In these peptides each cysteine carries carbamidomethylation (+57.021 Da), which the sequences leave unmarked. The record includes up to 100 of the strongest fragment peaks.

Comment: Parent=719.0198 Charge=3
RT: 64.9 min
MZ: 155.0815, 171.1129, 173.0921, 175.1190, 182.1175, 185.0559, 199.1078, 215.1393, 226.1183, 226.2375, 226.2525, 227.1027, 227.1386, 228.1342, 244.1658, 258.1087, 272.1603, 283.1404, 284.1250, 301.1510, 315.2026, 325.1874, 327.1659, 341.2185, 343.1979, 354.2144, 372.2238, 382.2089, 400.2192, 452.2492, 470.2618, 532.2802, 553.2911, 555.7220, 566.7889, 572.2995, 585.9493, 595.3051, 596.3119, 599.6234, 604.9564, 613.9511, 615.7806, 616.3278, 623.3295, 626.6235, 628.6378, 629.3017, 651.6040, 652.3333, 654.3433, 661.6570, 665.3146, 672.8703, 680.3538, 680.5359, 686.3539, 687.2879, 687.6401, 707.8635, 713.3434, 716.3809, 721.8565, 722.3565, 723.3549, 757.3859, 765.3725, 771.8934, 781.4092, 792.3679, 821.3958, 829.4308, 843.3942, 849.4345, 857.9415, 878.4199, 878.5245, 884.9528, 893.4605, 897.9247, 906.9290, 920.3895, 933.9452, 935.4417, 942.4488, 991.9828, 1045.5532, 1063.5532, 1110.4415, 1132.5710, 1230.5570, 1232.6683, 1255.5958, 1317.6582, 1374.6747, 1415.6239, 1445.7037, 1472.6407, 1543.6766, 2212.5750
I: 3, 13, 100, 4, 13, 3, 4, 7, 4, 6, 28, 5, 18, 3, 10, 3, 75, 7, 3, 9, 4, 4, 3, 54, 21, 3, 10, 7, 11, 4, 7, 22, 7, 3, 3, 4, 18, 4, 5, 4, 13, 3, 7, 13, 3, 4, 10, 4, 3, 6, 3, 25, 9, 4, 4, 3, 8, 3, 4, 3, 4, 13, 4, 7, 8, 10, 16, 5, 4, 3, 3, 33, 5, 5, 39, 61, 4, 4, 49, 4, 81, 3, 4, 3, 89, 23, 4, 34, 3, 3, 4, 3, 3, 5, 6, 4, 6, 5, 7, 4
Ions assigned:
* 244.1658 = y2
* 341.2185 = y3
* 171.1129 = y3++
* 470.2618 = y4
* 1063.5532 = y9
* 532.2802 = y9++
* 1230.5570 = y10
* 615.7806 = y10++
* 665.3146 = y11++
* 765.3725 = y13++
* 878.4199 = y15++
* 906.9290 = y16++
* 942.4488 = y17++
* 628.6378 = y17+++
* 991.9828 = y18++
* 661.6570 = y18+++
* 173.0921 = b2
* 272.1603 = b3
* 343.1979 = b4
* 400.2192 = b5
* 713.3434 = b8
* 721.8565 = b14++
* 843.3942 = b16++
* 227.1386 = y2-NH3
* 452.2492 = y4-H2O
* 1132.5710 = y10-H3PO4
* 566.7889 = y10-H3PO4++
* 616.3278 = y11-H3PO4++
* 716.3809 = y13-H3PO4++
* 829.4308 = y15-H3PO4++
* 857.9415 = y16-H3PO4++
* 897.9247 = y16-H2O++
* 893.4605 = y17-H3PO4++
* 155.0815 = b2-H2O
* 325.1874 = b4-H2O
* 382.2089 = b5-H2O
* 672.8703 = b14-H3PO4++
* 315.2026 = a4
* 372.2238 = a5
* 686.3539 = prec-H3PO4+++
* 199.1078 = internal PE-CO
* 226.1183 = internal AGP
* 227.1027 = internal PE
* 228.1342 = internal VAG
* 284.1250 = internal GPE
* 722.3565 = b14++ iso1
Candidate sequences:
1. TAVAGPESIVS[Phospho]PPRNEEPPK (prob. 99%)
Molecular formula: C90H148N25O34P; Monoisotopic mass: 2154.0358 Da; Mass error: +0.8 ppm; Intensity explained: 76%; Cleavages seen: 13 of 19; Observed mass: 2154.038 Da; Residues the ladder does not order: T1-A2, P6-E7, P12-R14, N15-E16, P19-K20

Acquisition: Sample organism: Arabidopsis thaliana. Recorded for this sample: strain: Col-0; genotype: wild type; material: root; treatment: abscisic acid (ABA); dose: 50 µM; time: 0 min; extract: phosphopeptide enrichment (HAMMOC). Protease used: trypsin. The fragmentation method was HCD, and the measurements were made on Q Exactive.